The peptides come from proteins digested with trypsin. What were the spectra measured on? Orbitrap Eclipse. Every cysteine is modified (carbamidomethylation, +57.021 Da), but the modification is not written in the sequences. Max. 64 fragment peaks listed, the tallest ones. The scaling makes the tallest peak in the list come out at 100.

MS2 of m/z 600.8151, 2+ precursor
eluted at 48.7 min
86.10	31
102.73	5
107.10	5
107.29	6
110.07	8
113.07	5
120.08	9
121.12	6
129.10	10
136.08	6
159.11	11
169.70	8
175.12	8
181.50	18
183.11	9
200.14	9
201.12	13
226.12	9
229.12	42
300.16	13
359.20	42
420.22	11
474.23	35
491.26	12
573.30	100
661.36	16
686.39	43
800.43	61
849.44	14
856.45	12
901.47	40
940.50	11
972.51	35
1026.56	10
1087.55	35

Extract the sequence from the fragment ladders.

Since the precursor at m/z 600.8151 has charge 2+, its neutral mass is 1199.616 Da.

y ladder from the C-terminus, baseline water + proton = 19.018:
y1 175.12: +156.10 = R
y3 359.20: +184.08 = a mass that would fit P + S
y4 474.23: +115.03 = D
y5 573.30: +99.07 = V
y6 686.39: +113.09 = L/I
y7 800.43: +114.04 = N
y8 901.47: +101.04 = T
y9 972.51: +71.04 = A
y10 1087.55: +115.04 = D
MH+ - last y ion: 113.07 = L/I

For the b series, read from the N-terminus and start from a proton (1.007):
b2 229.12: +228.11 = a mass that would fit D + L/I, or E + V, or M + P
b3 300.16: +71.04 = A

Result: LDATNLVD<184.08>R, incomplete where a mass is shown. L stands for leucine or isoleucine, which have the same mass.

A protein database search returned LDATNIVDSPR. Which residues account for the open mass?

184.08 Da is SP, whose residues add up to 184.085.
Peptide mass: 1199.615 Da (calculated).

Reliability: near certain, 99%
Matched peaks: 86.10 immonium L/I; 175.12 y1; 201.12 a2; 229.12 b2; 300.16 b3; 359.20 y3; 474.23 y4; 573.30 y5; 686.39 y6; 800.43 y7; 901.47 y8; 972.51 y9; 1087.55 y10